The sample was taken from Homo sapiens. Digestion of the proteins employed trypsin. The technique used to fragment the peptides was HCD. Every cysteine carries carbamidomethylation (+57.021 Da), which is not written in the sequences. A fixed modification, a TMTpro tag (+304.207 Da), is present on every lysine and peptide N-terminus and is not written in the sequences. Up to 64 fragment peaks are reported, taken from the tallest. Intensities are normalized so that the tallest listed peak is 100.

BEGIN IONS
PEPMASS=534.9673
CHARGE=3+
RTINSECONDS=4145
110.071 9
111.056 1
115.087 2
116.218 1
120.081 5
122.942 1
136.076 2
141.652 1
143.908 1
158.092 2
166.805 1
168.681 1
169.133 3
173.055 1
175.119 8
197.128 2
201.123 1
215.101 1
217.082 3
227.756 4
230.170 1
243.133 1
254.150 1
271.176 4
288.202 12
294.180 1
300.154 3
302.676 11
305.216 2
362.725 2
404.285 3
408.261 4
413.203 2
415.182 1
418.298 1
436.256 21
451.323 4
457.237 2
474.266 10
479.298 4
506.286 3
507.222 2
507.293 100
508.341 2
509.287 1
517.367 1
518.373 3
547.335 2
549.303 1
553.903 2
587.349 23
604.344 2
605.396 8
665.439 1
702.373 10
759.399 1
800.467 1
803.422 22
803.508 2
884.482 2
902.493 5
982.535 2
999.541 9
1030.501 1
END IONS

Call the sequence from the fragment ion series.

For the precursor at m/z 534.9673 in charge state 3+, the neutral mass is 1601.880 Da.

y series read C-terminus first; origin at water plus a proton (19.018):
y1 175.119: +156.101 = R
y2 288.202: +113.083 = L/I
y 474.266: +186.064 = perhaps W, or A + D, or E + G (order unknown)
y 587.349: +113.083 = L/I
y 702.373: +115.024 = D
y 803.422: +101.049 = T
y 902.493: +99.071 = V
y 999.541: +97.048 = P
End of the y ladder to MH+: 603.35 = a stretch that the mass alone does not identify

From a start of one proton (1.007), the b ions read from the N-terminal end:
b1 436.256: +435.249 = M with the terminal +304.21
b2 507.293: +71.037 = A
b3 604.344: +97.051 = P
b5 800.467: +196.123 = perhaps P + V (order unknown)

These steps get as far as MAPPVTDL(186.064 Da)LR, leaving the gaps open. Leu and Ile weigh the same, so both are written L.

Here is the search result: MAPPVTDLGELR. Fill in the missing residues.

186.064: GE, 186.064 by calculation
The whole peptide comes to 1601.877 Da, against 1601.880 measured.

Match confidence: 99%
Fragment matches: {"y1": 175.119, "y2": 288.202, "y4": 474.266, "y5": 587.349, "y5++": 294.180, "y6": 702.373, "y7": 803.422, "y8": 902.493, "y9": 999.541, "b1": 436.256, "b2": 507.293, "b3": 604.344, "b5": 800.467, "y1-NH3": 158.092, "y2-NH3": 271.176, "y4-NH3": 457.237, "y8-H2O": 884.482, "y9-NH3": 982.535, "a1": 408.261, "a2": 479.298, "PV-CO internal": 169.133, "PV internal": 197.128, "VT internal": 201.123, "TD internal": 217.082, "EL internal": 243.133, "LGE internal": 300.154, "PVTD internal": 413.203, "DLGE internal": 415.182, "intact tag": 305.216}